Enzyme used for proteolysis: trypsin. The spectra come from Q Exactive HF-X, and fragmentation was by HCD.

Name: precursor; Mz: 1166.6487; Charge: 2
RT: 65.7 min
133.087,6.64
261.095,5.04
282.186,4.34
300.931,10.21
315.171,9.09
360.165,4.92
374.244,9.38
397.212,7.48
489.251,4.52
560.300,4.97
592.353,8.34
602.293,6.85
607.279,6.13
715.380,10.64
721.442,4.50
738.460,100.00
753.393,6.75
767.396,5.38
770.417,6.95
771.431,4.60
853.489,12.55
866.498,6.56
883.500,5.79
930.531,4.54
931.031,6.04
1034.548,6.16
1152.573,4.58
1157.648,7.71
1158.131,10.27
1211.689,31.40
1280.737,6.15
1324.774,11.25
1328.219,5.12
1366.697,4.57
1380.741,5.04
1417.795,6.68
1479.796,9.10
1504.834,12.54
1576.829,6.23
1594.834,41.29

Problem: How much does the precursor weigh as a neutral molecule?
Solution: In daltons, 2331.283, from (m/z − 1.00728) × 2.

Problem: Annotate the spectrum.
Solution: 374.244 -> y3 +NIK, 738.460 -> y7, 853.489 -> y8 +D, 1280.737 -> y12, 1417.795 -> y13 +H, 1504.834 -> y14 +S, 930.531 -> y17^2 +ELI, 261.095 -> b2 +EM, 360.165 -> b3 +V, 602.293 -> b5 +LE, 715.380 -> b6 +L, 1380.741 -> b12, 1479.796 -> b13 +V, 1594.834 -> b14 +D, 721.442 -> y7-NH3, 1034.548 -> b9-H2O, 1576.829 -> b14-H2O, 1157.648 -> p-H2O^2, 1158.131 -> p-NH3^2, 315.171 -> internal-SQV, 592.353 -> internal-PGPINI, 931.031 -> y17^2 13C

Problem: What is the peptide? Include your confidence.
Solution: EMVLELISHLSQVDPGPINIK
Conf.: confident

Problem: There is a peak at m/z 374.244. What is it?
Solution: The peak at m/z 374.244 comes from y3, that is, the last 3 residues (NIK), charge 1+.

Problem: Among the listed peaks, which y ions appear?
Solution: y3, y7, y8, y12, y13, y14 and y17.

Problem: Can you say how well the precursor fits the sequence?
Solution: The deviation from the calculated m/z of 1166.6327 is +13.7 ppm.